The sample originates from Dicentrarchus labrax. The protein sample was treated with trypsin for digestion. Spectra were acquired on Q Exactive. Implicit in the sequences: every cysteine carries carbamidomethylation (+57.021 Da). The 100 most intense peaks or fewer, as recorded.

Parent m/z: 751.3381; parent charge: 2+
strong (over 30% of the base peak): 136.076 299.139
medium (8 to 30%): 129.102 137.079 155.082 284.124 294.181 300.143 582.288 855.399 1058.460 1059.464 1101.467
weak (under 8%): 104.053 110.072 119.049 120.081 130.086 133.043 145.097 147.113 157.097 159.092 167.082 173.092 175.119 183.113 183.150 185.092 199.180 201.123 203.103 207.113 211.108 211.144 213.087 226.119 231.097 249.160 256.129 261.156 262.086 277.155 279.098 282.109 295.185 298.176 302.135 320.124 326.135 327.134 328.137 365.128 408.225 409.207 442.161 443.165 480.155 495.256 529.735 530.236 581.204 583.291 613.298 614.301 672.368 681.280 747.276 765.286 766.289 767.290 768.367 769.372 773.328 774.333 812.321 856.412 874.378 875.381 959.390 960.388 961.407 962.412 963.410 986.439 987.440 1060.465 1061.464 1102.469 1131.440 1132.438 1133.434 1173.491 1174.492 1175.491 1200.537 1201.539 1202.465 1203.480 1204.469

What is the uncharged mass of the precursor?
1500.662 Da [(m/z − 1.00728) × 2].

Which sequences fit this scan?
ATEVDMSWSSFNK 0.99

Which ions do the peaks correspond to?
147.113 y1, 261.156 y2, 408.225 y3, 495.256 y4, 582.288 y5, 768.367 y6, 855.399 y7, 986.439 y8, 1101.467 y9, 1200.537 y10, 173.092 b2, 302.135 b3, 129.102 y1-H2O, 130.086 y1-NH3, 155.082 b2-H2O, 284.124 b3-H2O, 145.097 a2, 104.053 imm. M, 120.081 imm. F, 159.092 imm. W, 583.291 y5 iso1, 769.372 y6 iso1, 987.440 y8 iso1, 1102.469 y9 iso1, 1201.539 y10 iso1
Another precursor seems to contribute: YYDPSTCGFDFK [z=2] - 294.181 y2, 327.134 b2, 409.207 y3, 442.161 b3, 613.298 y5, 773.328 y6, 874.378 y7, 961.407 y8, 1058.460 y9, 1173.491 y10